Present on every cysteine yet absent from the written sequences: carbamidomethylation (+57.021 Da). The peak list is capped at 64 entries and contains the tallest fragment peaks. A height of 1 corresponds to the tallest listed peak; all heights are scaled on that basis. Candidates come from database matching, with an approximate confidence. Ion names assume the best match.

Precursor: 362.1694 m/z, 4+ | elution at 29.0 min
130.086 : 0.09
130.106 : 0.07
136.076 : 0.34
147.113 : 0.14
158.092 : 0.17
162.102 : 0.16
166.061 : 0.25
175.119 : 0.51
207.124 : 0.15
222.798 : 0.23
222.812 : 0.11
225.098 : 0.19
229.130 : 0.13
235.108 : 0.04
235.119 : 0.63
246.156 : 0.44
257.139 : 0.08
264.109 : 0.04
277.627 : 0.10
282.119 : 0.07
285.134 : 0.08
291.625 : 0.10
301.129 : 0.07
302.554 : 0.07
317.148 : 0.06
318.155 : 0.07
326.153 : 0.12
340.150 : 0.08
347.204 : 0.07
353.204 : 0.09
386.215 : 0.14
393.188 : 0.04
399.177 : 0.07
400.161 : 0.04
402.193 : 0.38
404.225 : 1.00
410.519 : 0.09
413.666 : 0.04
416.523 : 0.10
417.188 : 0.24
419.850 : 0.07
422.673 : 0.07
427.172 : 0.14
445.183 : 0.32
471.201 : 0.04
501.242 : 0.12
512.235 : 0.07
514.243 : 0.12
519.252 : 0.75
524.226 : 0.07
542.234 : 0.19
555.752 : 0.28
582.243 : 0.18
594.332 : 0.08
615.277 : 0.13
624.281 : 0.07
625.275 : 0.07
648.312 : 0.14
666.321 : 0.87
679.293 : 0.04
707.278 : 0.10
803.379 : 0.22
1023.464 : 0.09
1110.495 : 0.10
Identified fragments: {"175.119": "y1 +R", "246.156": "y2 +A", "347.204": "y3 +T", "404.225": "y4 +G", "519.252": "y5 +D", "666.321": "y6 +F", "803.379": "y7 +H", "402.193": "y7^2", "1023.464": "y9 +GY", "512.235": "y9^2", "1110.495": "y10 +S", "555.752": "y10^2", "624.281": "y11^2 +H", "416.523": "y11^3", "158.092": "y1-NH3", "229.130": "y2-NH3", "386.215": "y4-H2O", "501.242": "y5-H2O", "648.312": "y6-H2O", "393.188": "y7-H2O^2", "615.277": "y11-H2O^2", "318.155": "b3-H2O", "625.275": "b6-H2O", "207.124": "internal PH-CO", "225.098": "internal HS", "235.119": "internal PH", "257.139": "internal HF-CO", "264.109": "internal HSG-H2O", "282.119": "internal HSG", "285.134": "internal HF", "301.129": "internal YH", "400.161": "internal HFD", "445.183": "internal HSGY", "542.234": "internal PHSGY", "679.293": "internal PHSGYH", "136.076": "imm Y"}
Putative peptide: TPHSGYHFDGTAR (0.99)
Modified residues: none
Formula: C63H88N20O20
Matched intensity: 73%
Cleavages seen: 10 of 12
Organism: Cajanus cajan
Observed mass: 1444.648 Da
Order taken from the database: T1-P2, G5-Y6

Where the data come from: The sample is from Cajanus cajan. Leaf protein extraction, FASP digestion with trypsin, C18 stage-tip cleanup, LC-MS/MS on Q Exactive HF. Sample details: material: leaf. The sample was digested using trypsin. MS instrument: Q Exactive HF.